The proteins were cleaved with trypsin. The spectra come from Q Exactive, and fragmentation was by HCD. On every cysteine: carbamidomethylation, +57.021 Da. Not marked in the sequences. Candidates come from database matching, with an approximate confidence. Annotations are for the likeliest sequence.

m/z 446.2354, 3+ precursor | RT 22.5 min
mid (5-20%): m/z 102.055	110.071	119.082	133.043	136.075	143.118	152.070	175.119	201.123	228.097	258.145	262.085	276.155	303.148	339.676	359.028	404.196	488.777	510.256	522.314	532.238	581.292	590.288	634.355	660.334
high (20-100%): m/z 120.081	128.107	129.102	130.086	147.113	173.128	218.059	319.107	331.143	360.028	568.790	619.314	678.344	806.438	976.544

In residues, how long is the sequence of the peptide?
Its length is 12 residues.

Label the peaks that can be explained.
y1+ +K at 147.113 | y2+ +E at 276.155 | y4+ +SF at 510.256 | y5+ +A at 581.292 | y6+ +P at 678.344 | y6++ at 339.676 | y7+ +K at 806.438 | y9+ +GI at 976.544 | y9++ at 488.777 | y10++ +C at 568.790 | y11++ +T at 619.314 | b2+ +VT at 201.123 | y1-H2O+ at 129.102 | y1-NH3+ at 130.086 | y2-H2O+ at 258.145 | y6-H2O+ at 660.334 | a2+ at 173.128 | int(CG) at 218.059 | int(TC) at 262.085 | int(TCG) at 319.107 | int(CGI) at 331.143 | int(PASFE) at 532.238 | E immonium at 102.055 | F immonium at 120.081 | C(cam) immonium at 133.043

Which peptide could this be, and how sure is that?
VTCGIKPASFEK
Assignment confidence: 0.99

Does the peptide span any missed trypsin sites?
No.

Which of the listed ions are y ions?
y1, y2, y4, y5, y6, y7, y9, y10 and y11.

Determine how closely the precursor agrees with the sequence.
-1.0 ppm, based on a calculated m/z of 446.2358.